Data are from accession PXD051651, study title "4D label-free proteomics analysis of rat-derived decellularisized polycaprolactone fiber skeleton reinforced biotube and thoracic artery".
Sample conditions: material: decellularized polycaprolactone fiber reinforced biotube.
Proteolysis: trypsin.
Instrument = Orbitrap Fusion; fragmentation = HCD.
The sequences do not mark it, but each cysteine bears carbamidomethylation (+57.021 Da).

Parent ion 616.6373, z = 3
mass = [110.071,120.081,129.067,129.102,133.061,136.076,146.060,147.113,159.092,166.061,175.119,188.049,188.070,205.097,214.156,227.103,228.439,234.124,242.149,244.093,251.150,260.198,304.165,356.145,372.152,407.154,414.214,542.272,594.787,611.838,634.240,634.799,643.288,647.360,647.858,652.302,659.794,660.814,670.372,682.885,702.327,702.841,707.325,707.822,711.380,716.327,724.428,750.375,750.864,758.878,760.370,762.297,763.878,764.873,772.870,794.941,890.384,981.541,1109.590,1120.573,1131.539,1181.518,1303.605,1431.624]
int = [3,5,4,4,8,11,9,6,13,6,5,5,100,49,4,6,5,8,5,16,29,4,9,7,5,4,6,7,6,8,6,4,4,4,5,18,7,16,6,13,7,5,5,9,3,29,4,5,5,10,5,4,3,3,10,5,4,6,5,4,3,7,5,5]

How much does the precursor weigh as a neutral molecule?
M = (m/z − 1.00728) × 3 = 1846.890 Da.

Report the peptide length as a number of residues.
It has 14 residues.

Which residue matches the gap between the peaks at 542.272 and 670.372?
The step is 128.100; lysine (K) has residue mass 128.095 and matches it.

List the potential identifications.
LHYQKPEEYDQLVW, 99%

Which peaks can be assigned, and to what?
immonium H at 110.071, immonium Y at 136.076, immonium W at 159.092, y1 at 205.097, b2 at 251.150, y2 at 304.165, int(PEE) at 356.145, int(YDQ) at 407.154, b3 at 414.214, b4 at 542.272, b9²⁺ at 594.787, b10²⁺ at 652.302, b5 at 670.372, b11-H2O²⁺ at 707.325, b11-NH3²⁺ at 707.822, b11²⁺ at 716.327, int(PEEYDQ) at 762.297, b12²⁺ at 772.870, b10 at 1303.605

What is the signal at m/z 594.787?
The peak at m/z 594.787 is the ion b9²⁺, which here means the first 9 residues (LHYQKPEEY), charge 2+.